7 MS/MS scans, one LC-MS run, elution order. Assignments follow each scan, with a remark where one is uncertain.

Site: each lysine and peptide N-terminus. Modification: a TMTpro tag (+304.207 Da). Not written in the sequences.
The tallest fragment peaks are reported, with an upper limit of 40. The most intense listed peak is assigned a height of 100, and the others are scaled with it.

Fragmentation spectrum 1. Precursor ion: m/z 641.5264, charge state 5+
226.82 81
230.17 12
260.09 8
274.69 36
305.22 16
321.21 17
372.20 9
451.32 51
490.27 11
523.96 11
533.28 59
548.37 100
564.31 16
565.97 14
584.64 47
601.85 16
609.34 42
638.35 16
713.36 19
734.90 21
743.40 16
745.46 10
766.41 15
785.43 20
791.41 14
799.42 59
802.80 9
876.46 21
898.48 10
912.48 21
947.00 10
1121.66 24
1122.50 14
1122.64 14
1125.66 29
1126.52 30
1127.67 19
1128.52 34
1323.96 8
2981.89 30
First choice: RDVRPPAGWEEPGASNNSGDN(deam)GSPK (0.30) / RDVRPPAGWEEPGASNNSGDNGSPK as its M+1 isotope (0.20) / RDVRPPAGWEEPGASN(deam)NSGDNGSPK (0.15) / RDVRPPAGWEEPGASNN(deam)SGDNGSPK (0.10)
Peak labels (best match): int(SGD) = 260.09, y2 2+ = 274.69, intact tag = 305.22, y1 = 451.32, b10 3+ = 490.27, b11 3+ = 533.28, y2 = 548.37, b13 3+ = 584.64, b17 3+ = 713.36, b10 2+ = 734.90, b11 2+ = 799.42, b13 2+ = 876.46

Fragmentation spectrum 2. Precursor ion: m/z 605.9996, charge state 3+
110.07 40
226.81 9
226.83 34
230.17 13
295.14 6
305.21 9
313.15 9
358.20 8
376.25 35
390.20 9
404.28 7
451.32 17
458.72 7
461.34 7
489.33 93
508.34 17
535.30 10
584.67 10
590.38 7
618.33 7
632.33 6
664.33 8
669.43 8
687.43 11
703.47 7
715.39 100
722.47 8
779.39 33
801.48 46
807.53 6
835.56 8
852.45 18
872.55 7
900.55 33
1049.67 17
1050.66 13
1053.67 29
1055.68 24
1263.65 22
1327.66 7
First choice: AIPTNVHPM(ox)GW(kyn)LR (0.80)
Peak labels: imm. H = 110.07, int(PTN-H2O) = 295.14, intact tag = 305.21, int(PTN) = 313.15, y6-CH4SO 2+ = 358.20, b1 = 376.25, y6 2+ = 390.20, y7 2+ = 458.72, a2 = 461.34, b2 = 489.33, y4 = 535.30, prec-CH4SO 3+ = 584.67, y5-CH4SO = 618.33, y11-CH4SO 2+ = 632.33, y11 2+ = 664.33, b4-H2O = 669.43, b4 = 687.43, y6-CH4SO = 715.39, y6 = 779.39, b5 = 801.48, y7-CH4SO = 852.45, a6 = 872.55, b6 = 900.55, y11-CH4SO = 1263.65, y11 = 1327.66

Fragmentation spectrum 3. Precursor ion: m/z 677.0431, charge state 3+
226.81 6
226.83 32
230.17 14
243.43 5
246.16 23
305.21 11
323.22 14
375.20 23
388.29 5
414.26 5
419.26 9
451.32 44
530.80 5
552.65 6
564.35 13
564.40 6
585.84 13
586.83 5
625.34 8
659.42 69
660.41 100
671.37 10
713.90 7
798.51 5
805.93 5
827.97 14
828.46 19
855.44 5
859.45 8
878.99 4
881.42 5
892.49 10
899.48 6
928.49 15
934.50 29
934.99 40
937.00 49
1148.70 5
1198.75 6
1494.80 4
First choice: NPEVDKLIDEAR and a sodium ion in place of a proton (+21.982 Da), position not fixed by the fragments (0.40)
Peak labels: y2 = 246.16, intact tag = 305.21, y3 = 375.20, b1 = 419.26, prec-NH3 3+ = 671.37, b7 2+ = 713.90, y11 2+ = 805.93, b9 2+ = 827.97, b9 2+ M+1 = 828.46, b5 = 881.42, b10 2+ = 892.49, y7 = 1148.70

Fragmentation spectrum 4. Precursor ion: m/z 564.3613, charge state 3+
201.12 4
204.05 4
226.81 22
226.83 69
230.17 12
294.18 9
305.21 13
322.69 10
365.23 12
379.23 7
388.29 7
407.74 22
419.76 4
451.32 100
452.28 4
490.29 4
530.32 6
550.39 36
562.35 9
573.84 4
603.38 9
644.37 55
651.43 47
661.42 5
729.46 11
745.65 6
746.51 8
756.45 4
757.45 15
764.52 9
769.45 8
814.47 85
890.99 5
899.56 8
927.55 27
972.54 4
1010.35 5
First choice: PQGGIGLLTVK (0.99)
Share of listed intensity explained: 62%
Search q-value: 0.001
Peak labels: int(TV) = 201.12, intact tag = 305.21, y1 = 451.32, b2 = 530.32, y2 = 550.39, b4 = 644.37, y3 = 651.43, y4-H2O = 746.51, b5 = 757.45, y4 = 764.52, b6 = 814.47, a7 = 899.56, b7 = 927.55

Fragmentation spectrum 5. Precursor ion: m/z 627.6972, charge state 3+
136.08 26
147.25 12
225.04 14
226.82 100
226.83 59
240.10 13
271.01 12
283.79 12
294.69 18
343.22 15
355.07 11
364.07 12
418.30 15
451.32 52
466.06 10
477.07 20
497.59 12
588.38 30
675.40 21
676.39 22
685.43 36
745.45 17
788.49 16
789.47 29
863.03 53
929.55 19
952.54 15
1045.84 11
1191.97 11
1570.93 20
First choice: IEQ(deam)LYPFPHK (0.95)
Share of listed intensity explained: 39%
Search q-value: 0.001
Peak labels: imm. Y = 136.08, y2 2+ = 294.69, y3 2+ = 343.22, b1 = 418.30, y1 = 451.32, y2 = 588.38, b3 = 676.39, y3 = 685.43, b4 = 789.47, y5 = 929.55, b5 = 952.54

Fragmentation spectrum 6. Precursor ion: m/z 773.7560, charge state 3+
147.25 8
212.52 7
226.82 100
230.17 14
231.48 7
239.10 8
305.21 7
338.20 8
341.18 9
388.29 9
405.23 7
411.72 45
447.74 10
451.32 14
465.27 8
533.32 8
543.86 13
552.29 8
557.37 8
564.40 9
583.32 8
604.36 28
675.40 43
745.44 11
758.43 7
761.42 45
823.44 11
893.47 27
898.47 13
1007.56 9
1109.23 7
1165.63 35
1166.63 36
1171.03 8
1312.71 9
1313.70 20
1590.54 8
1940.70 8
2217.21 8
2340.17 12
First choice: DIAAM(ox)AIFPAVHPLTSTSR as its M+1 isotope (0.90)
Share of listed intensity explained: 42%
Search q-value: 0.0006
Source protein: ATP synthase subunit beta (atpD, Q6MGM7)
Peak labels: intact tag = 305.21, int(PAVH) = 405.23, b2 = 533.32, y11 2+ = 583.32, b3 = 604.36, b4 = 675.40, b5-CH4SO = 758.43, y7 = 761.42, b6 = 893.47, y8 = 898.47, y11 = 1165.63, y11 M+1 = 1166.63, y12 = 1312.71

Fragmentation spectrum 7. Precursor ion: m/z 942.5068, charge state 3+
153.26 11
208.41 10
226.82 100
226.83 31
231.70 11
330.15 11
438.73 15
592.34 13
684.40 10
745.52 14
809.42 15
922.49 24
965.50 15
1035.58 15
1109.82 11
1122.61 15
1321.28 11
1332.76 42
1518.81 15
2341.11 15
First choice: WTSQSALDLGEPLSLITESVFAR as its M+1 isotope (0.90)
Share of listed intensity explained: 38%
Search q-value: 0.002
Peak labels: b2 = 592.34, y7 = 809.42, y8 = 922.49, b6 = 965.50, y9 = 1035.58, y10 = 1122.61, y12 = 1332.76, y14 = 1518.81

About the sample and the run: Peptides were produced with trypsin as the protease. MS/MS acquired on Orbitrap Fusion Lumos.